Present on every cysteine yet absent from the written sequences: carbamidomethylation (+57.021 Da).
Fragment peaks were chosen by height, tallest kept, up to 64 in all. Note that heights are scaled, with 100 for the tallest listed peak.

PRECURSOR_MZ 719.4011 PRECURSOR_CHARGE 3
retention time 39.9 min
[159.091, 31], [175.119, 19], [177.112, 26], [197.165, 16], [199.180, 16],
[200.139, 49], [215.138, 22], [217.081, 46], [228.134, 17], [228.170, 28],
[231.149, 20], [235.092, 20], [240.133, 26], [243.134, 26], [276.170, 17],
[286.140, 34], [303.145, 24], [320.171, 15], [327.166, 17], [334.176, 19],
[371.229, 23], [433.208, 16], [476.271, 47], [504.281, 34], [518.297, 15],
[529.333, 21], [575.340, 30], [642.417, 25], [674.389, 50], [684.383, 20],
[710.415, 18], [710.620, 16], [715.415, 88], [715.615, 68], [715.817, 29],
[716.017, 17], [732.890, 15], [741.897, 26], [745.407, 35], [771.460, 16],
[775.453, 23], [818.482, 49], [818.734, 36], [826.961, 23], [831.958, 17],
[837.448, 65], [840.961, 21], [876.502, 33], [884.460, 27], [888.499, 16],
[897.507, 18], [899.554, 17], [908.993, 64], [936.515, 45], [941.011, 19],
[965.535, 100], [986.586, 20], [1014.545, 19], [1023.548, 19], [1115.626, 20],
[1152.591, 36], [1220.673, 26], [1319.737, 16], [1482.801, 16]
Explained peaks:
- y2 +ES, 235.092
- y4 +KL, 476.271
- y5 +V, 575.340
- y7 +TV, 775.453
- y8 +T, 876.502
- y11 +SEK, 1220.673
- y12 +V, 1319.737
- y15²⁺ +GLY, 826.961
- y17²⁺ +LD, 941.011
- y18²⁺ +F, 1014.545
- b2 +KF, 276.170
- b4 +LD, 504.281
- b6 +GL, 674.389
- b7 +Y, 837.448
- b8 +V, 936.515
- b9 +S, 1023.548
- b10 +E, 1152.591
- b13²⁺ +KTT, 741.897
- b15²⁺ +VV, 840.961
- y2-H2O, 217.081
- y9-H2O, 986.586
- y10-H2O, 1115.626
- b13-H2O²⁺, 732.890
- b15-H2O²⁺, 831.958
- int(LDG), 286.140
- int(GLY), 334.176
- int(KLE), 371.229
- int(FLDG), 433.208
Possible identities:
1. KFLDGLYVSEKTTVVKLES - 99%
Modifications: none
Elemental formula: C99H162N22O31
Monoisotopic mass: 2155.1776 Da
Precursor mass error: +1.8 ppm
Bond coverage: 14 of 18
Protein match: Large ribosomal subunit protein uL6 (RpL9, P50882)
Protein's organism: Drosophila melanogaster
Order not fixed by the main ion series: L3-D4, G5-L6, K16-L17, E18-S19

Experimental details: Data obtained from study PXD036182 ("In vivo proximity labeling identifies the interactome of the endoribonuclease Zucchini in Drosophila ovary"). The analysed material came from Drosophila melanogaster. TurboID proximity labeling in Drosophila ovaries was used to map the proximal proteome of the piRNA biogenesis endoribonuclease Zucchini (Zuc). Biotinylated peptides from ovaries expressing Zuc-TurboID were compared with a control TurboID construct, here a nuclear export signal (NES) TurboID. Sample conditions: material: ovary; extract: streptavidin-enriched biotinylated peptides. Protease for the digest: trypsin. MS2 spectra: HCD, acquired on Orbitrap Eclipse.